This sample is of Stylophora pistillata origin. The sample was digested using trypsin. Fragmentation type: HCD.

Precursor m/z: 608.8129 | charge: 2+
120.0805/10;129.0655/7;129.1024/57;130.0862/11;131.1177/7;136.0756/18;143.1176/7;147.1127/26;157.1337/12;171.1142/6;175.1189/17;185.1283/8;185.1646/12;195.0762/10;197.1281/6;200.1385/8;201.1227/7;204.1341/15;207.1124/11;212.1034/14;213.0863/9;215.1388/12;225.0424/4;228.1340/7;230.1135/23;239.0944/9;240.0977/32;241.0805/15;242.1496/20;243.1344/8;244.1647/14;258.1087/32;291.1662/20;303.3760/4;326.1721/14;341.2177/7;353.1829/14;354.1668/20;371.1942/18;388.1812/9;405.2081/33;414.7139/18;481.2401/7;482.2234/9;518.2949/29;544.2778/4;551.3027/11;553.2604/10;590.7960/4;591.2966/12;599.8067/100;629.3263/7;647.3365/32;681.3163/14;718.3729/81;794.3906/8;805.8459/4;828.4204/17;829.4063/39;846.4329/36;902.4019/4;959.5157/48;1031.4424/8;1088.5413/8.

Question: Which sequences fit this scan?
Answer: QEIQAEINSGK
Estimated probability: 99%

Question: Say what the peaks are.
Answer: 129.1024 y1-18, 130.0862 y1-17, 147.1127 y1, 200.1385 IN-28 internal, 204.1341 y2, 215.1388 EI-28 internal, 228.1340 IN internal, 230.1135 a2, 240.0977 b2-18, 241.0805 b2-17, 242.1496 IQ internal, 243.1344 EI internal, 258.1087 b2, 291.1662 y3, 353.1829 b3-18, 354.1668 b3-17, 371.1942 b3, 388.1812 y4-17, 405.2081 y4, 414.7139 y8-18^2, 481.2401 b4-18, 482.2234 b4-17, 518.2949 y5, 553.2604 b5-17, 599.8067 precursor-18^2, 629.3263 y6-18, 647.3365 y6, 681.3163 b6-18, 718.3729 y7, 828.4204 y8-18, 829.4063 y8-17, 846.4329 y8, 959.5157 y9

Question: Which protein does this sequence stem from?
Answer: malate synthase (mls, A0A2B4RM31), residues 90 to 100.

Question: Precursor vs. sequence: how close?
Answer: The error is +1.4 ppm relative to the theoretical m/z of 608.8120.